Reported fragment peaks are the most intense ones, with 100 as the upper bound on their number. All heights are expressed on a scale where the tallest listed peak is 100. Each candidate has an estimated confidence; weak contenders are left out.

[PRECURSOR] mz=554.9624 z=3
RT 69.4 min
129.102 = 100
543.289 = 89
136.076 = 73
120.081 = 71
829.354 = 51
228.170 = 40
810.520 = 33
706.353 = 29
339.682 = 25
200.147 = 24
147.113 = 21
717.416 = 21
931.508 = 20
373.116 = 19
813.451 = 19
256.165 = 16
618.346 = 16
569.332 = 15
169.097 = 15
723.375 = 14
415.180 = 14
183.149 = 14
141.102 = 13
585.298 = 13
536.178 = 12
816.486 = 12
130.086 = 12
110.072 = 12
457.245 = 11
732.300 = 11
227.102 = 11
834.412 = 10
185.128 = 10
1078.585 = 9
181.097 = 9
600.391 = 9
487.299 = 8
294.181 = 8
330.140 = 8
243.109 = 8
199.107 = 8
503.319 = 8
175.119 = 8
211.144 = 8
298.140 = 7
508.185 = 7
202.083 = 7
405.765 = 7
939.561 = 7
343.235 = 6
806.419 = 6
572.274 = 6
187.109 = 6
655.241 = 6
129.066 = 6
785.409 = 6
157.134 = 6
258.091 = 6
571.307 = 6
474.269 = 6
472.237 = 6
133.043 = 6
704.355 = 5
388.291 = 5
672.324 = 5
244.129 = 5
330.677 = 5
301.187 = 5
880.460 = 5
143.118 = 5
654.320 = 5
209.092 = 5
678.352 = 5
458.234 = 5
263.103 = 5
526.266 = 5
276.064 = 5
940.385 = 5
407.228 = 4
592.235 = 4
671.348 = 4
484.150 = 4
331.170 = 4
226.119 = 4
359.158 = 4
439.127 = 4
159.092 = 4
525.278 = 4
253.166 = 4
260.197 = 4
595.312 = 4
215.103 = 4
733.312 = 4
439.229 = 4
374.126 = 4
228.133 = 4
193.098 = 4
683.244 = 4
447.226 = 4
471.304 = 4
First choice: [Carbamidomethyl]-VVSNQFDVVDDKIK
Estimated probability: 0.75
Next best: none of these (0.25)
Assigned peaks: [(120.081, "imm(F)"), (129.102, "a1"), (130.086, "y1-NH3"), (147.113, "y1"), (228.170, "a2"), (256.165, "b2"), (260.197, "y2"), (330.140, "int. SNQ"), (359.158, "int. DDK"), (388.291, "y3"), (439.229, "b4-H2O"), (457.245, "b4"), (472.237, "int. DDKI"), (503.319, "y4"), (585.298, "b5"), (595.312, "y10-NH3(2+)"), (618.346, "y5"), (704.355, "y12(2+)"), (717.416, "y6"), (816.486, "y7"), (931.508, "y8"), (1078.585, "y9")]

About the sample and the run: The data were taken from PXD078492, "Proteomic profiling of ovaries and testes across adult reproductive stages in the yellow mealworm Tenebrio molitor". Organism: Tenebrio molitor. Conditions of this sample: material: ovary; time: 1 days post-eclosion. Cleaved with trypsin. The mass spectrometer used was Q Exactive HF, with HCD as the fragmentation method.